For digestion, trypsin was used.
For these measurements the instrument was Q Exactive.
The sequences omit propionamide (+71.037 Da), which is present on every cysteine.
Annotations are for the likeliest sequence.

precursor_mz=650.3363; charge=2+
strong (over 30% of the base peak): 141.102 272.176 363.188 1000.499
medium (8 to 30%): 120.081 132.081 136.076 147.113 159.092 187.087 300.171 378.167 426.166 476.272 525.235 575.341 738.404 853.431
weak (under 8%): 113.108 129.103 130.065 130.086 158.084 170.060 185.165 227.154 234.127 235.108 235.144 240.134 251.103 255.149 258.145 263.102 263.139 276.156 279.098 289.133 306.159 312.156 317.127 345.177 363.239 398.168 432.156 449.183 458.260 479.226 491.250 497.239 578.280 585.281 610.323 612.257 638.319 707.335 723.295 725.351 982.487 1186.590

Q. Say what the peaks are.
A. 147.113 = y1 | 276.156 = y2 | 363.188 = y3 | 476.272 = y4 | 575.341 = y5 | 738.404 = y6 | 853.431 = y7 | 1000.499 = y8 | 1186.590 = y9 | 300.171 = b2 | 129.103 = y1-H2O | 130.086 = y1-NH3 | 258.145 = y2-H2O | 345.177 = y3-H2O | 458.260 = y4-H2O | 982.487 = y8-H2O | 585.281 = y9-NH3++ | 272.176 = a2 | 235.108 = internal FD-CO | 235.144 = internal YV-CO | 251.103 = internal DY-CO | 263.102 = internal FD | 263.139 = internal YV | 279.098 = internal DY | 378.167 = internal DYV | 426.166 = internal FDY | 449.183 = internal WFD | 491.250 = internal DYVL | 525.235 = internal FDYV | 120.081 = imm(F) | 136.076 = imm(Y) | 159.092 = imm(W)

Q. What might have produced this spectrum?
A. LWFDYVLSEK (confidence 99%)